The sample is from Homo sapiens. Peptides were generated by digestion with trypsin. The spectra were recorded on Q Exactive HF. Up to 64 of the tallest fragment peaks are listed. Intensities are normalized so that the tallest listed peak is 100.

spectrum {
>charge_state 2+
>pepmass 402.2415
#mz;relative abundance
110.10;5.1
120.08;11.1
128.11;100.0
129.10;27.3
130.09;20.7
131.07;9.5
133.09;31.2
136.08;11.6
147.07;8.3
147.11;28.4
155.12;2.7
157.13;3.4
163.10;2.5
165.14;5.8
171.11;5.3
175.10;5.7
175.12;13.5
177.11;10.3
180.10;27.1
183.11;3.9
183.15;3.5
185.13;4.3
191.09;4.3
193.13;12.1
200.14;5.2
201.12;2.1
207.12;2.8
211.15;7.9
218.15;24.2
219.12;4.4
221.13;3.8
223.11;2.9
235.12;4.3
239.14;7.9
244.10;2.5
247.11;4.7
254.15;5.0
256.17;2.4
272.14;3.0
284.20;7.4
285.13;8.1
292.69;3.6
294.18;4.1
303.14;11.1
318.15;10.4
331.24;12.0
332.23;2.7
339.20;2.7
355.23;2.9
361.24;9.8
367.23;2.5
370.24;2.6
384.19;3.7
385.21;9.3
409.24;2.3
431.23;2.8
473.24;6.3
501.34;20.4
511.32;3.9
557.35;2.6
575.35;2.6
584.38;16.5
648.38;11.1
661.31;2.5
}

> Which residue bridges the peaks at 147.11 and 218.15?
gap=71.04; residue=alanine (A); residue mass=71.04

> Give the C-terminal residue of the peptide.
Lysine, K.

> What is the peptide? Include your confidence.
[Acetyl]-LM[Oxidation]VALAK, fairly high, 90%

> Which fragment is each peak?
128.11 is a1; 129.10 is y1-H2O; 130.09 is y1-NH3; 147.11 is y1; 157.13 is internal AL-CO; 171.11 is internal VA; 185.13 is internal AL; 200.14 is y2-H2O; 201.12 is y2-NH3; 218.15 is y2; 219.12 is internal M[Oxidation]V-CO; 239.14 is b2-CH4SO; 247.11 is internal M[Oxidation]V; 256.17 is internal ALA; 284.20 is internal VAL; 285.13 is b2-H2O; 303.14 is b2; 318.15 is internal M[Oxidation]VA; 331.24 is y3; 355.23 is internal VALA; 370.24 is precursor-CH4SO++; 384.19 is b3-H2O; 409.24 is b4-CH4SO; 431.23 is internal M[Oxidation]VAL; 473.24 is b4; 501.34 is y5; 584.38 is y6-CH4SO; 648.38 is y6

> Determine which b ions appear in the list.
b2 and b4.

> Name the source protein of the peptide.
Annexin A2 (ANXA2, P07355), residues 170 to 176; the same sequence is also encoded elsewhere (other genes: 1).